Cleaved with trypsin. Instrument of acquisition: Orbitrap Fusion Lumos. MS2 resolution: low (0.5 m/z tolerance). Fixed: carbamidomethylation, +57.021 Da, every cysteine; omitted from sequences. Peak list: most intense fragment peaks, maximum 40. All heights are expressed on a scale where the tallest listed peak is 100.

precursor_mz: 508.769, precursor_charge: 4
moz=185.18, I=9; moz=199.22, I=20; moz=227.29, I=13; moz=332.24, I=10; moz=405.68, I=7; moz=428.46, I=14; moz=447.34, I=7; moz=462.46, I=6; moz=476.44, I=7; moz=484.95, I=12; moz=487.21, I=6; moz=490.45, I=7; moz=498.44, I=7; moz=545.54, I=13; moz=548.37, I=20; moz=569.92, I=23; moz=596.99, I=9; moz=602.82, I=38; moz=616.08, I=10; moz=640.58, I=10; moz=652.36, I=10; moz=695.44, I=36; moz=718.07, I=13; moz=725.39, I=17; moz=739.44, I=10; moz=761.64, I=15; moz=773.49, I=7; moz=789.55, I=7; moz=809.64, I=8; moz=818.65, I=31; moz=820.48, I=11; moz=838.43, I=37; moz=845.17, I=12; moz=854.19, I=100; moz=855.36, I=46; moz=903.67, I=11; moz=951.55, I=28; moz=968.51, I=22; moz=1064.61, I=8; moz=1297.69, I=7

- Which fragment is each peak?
  199.22 [a(2)], 227.29 [b(2)], 332.24 [y(3)], 428.46 [y(7)++], 447.34 [y(4)], 476.44 [b(9)++], 484.95 [y(8)++], 548.37 [y(5)], 569.92 [y(15)+++], 596.99 [y(16)-H2O+++ or y(16)-NH3+++], 602.82 [y(16)+++], 640.58 [y(17)+++ or y(11)-H2O++], 695.44 [y(6)], 718.07 [y(12)++], 761.64 [y(13)++], 809.64 [y(14)-H2O++], 818.65 [y(14)++], 838.43 [y(7)-NH3], 845.17 [y(15)-H2O++], 854.19 [y(15)++], 903.67 [y(16)++], 951.55 [b(9) or y(8)-NH3], 968.51 [y(8)], 1064.61 [b(10)], 1297.69 [y(11)]

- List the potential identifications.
  ILVANSHDTILCFTDKGK
Estimated probability: 99%

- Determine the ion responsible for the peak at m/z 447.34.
  For m/z 447.34, the assignment is y(4): the last 4 residues (DKGK), charge 1+.